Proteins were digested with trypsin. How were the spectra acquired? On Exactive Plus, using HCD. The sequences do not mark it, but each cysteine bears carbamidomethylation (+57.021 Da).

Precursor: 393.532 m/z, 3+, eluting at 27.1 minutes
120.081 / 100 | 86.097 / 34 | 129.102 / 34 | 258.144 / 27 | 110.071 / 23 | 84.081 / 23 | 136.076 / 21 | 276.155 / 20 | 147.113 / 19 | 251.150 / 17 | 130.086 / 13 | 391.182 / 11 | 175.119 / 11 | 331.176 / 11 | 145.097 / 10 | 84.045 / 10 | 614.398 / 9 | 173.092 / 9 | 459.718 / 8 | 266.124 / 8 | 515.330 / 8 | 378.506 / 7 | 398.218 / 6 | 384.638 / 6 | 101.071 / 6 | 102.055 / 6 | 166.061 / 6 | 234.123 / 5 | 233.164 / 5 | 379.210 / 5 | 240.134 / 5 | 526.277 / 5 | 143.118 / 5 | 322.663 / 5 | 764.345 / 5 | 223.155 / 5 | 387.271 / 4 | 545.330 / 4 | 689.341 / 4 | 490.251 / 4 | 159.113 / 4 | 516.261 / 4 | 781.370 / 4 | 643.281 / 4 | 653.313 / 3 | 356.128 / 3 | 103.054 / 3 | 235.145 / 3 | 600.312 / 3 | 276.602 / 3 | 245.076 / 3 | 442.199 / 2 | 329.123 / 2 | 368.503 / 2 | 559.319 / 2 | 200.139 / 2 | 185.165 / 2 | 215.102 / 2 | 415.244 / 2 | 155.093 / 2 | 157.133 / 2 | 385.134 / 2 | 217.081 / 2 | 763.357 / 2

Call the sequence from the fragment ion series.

The precursor's neutral mass is 1177.574 Da, given m/z 393.532 and charge 3+.

With water plus a proton (19.018) as the starting point, the y ladder from the C-terminus reads:
y1 147.113: +128.095 = K
y2 276.155: +129.042 = E
y3 391.182: +115.027 = D
y4 490.251: +99.069 = V
y5 653.313: +163.062 = Y
y6 781.370: +128.057 = Q
Gap from the last y ion to MH+: 397.21 = an open gap

b series, reading in from the N-terminus, initial value a proton (1.007):
b 398.218: +397.211 = an open gap
b 526.277: +128.059 = Q
b 689.341: +163.064 = Y

The steps fix (397.211 Da)QYVDEK, where a mass stands for residues that they leave open.

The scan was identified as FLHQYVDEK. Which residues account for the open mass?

The gap of 397.211 is FLH, calculated 397.211.
Peptide mass: 1177.577 Da (calculated).

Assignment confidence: confident
Peaks accounted for: immonium E-H2O (84.045) | immonium K-NH3 (84.081) | immonium L/I (86.097) | immonium Q (101.071) | immonium E (102.055) | immonium H (110.071) | immonium F (120.081) | y1-H2O (129.102) | y1-NH3 (130.086) | immonium Y (136.076) | y1 (147.113) | int VD (215.102) | int DE-CO (217.081) | int LH-CO (223.155) | a2 (233.164) | int DE (245.076) | int LH (251.150) | y2-H2O (258.144) | int HQ (266.124) | y2 (276.155) | int LHQ (379.210) | y3 (391.182) | b3 (398.218) | y7++ (459.718) | y4 (490.251) | y8++ (516.261) | b4 (526.277) | y5 (653.313) | b5 (689.341) | y6-H2O (763.357) | y6-NH3 (764.345) | y6 (781.370)